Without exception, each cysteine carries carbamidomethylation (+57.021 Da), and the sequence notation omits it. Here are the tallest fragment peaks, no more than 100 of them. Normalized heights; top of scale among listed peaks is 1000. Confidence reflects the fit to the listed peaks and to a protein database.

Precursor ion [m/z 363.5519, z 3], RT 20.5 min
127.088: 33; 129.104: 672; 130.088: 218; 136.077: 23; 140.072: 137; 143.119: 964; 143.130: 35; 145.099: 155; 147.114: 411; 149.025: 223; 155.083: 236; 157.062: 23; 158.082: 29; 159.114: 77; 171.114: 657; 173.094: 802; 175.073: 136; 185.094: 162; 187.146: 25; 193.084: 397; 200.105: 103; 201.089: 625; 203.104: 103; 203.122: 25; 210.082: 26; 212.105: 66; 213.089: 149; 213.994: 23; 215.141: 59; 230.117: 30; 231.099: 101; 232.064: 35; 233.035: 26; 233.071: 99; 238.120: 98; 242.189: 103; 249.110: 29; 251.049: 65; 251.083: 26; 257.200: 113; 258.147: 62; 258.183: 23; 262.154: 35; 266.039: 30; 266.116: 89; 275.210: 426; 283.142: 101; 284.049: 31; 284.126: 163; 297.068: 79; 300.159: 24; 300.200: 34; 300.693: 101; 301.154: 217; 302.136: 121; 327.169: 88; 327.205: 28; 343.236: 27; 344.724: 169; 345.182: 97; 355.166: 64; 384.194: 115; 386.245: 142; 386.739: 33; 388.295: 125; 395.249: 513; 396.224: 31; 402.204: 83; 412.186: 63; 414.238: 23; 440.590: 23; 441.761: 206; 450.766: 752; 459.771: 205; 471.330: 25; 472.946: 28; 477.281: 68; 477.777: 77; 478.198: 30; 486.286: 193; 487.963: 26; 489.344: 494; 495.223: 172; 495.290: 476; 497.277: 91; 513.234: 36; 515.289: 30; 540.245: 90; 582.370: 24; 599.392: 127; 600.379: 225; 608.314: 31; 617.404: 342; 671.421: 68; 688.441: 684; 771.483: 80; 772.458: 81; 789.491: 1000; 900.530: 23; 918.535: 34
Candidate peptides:
1. VAETAQTIKK | confident, 99%
Mods: none | Molecular formula: C47H85N13O16 | Calculated monoisotopic mass: 1087.6237 Da | Precursor mass error: +9.3 ppm | Intensity explained: 79% | Bond coverage: 9 of 9 | From protein: Synapse-associated protein 1 (SYAP1, Q96A49) | Protein's organism: Homo sapiens | Order not shown by the fragments: none
Ions assigned: [(129.104, "y_1-H2O"), (130.088, "y_1-NH3"), (143.119, "a_2"), (145.099, "int(TA-CO)"), (147.114, "y_1"), (155.083, "int(TA-H2O)"), (171.114, "b_2"), (173.094, "int(TA)"), (187.146, "int(TI-CO)"), (200.105, "int(AQ)"), (201.089, "int(AE)"), (203.104, "int(ET-CO)"), (212.105, "int(QT-H2O)"), (213.089, "int(ET-H2O)"), (215.141, "int(TI)"), (230.117, "int(QT)"), (231.099, "int(ET)"), (242.189, "int(IK)"), (257.200, "y_2-H2O"), (258.183, "y_2-NH3"), (275.210, "y_2"), (283.142, "int(TAQ-H2O)"), (284.126, "int(AET-H2O)"), (300.159, "b_3"), (300.200, "y_5-H2O(2+)"), (300.693, "y_5-NH3(2+)"), (301.154, "int(TAQ)"), (302.136, "int(AET)"), (343.236, "int(TIK)"), (344.724, "y_6(2+)"), (386.245, "y_7-H2O(2+)"), (386.739, "y_7-NH3(2+)"), (388.295, "y_3"), (395.249, "y_7(2+)"), (402.204, "int(TAQT)"), (414.238, "int(AQTI)"), (450.766, "y_8-H2O(2+)"), (459.771, "y_8(2+)"), (471.330, "y_4-H2O"), (486.286, "y_9-H2O(2+)"), (489.344, "y_4"), (495.290, "y_9(2+)"), (599.392, "y_5-H2O"), (600.379, "y_5-NH3"), (617.404, "y_5"), (671.421, "y_6-NH3"), (688.441, "y_6"), (771.483, "y_7-H2O"), (772.458, "y_7-NH3"), (789.491, "y_7"), (900.530, "y_8-H2O"), (918.535, "y_8")]

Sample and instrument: Sample organism: Homo sapiens. For these spectra the fragmentation method was HCD.